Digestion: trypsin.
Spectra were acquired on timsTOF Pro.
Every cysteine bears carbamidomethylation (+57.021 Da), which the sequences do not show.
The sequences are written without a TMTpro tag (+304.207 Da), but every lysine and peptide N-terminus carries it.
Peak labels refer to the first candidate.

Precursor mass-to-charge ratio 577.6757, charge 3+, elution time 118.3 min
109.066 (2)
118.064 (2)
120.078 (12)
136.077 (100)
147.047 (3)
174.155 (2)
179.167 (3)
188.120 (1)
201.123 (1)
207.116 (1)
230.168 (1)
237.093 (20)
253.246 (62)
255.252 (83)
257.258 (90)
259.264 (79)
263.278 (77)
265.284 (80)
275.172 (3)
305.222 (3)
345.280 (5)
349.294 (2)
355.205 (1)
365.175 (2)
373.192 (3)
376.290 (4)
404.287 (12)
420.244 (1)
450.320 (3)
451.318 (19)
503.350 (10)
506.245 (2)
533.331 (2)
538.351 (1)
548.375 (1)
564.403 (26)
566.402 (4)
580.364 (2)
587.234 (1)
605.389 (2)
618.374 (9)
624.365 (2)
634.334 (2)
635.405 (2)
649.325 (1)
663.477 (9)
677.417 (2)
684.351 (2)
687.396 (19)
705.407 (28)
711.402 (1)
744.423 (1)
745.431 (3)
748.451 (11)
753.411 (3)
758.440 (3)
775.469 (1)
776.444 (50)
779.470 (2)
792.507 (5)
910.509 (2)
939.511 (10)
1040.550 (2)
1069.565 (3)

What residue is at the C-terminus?
K = lysine.

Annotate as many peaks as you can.
451.32 y1, 564.40 y2, 663.48 y3, 792.51 y4, 404.29 b1, 503.35 b2, 618.37 b3, 705.41 b4, 776.44 b5, 939.51 b6, 687.40 b4-H2O, 758.44 b5-H2O, 376.29 a1, 677.42 a4, 748.45 a5, 136.08 Imm-Y

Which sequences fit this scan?
VVDSAYEVIK, probability 99%

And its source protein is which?
L-lactate dehydrogenase (I79_017480, G3I255), residues 284 to 293; number of other genes with the same peptide: 7.

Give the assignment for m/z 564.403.
Identity of m/z 564.403: y2 - the last 2 residues (IK), charge 1+.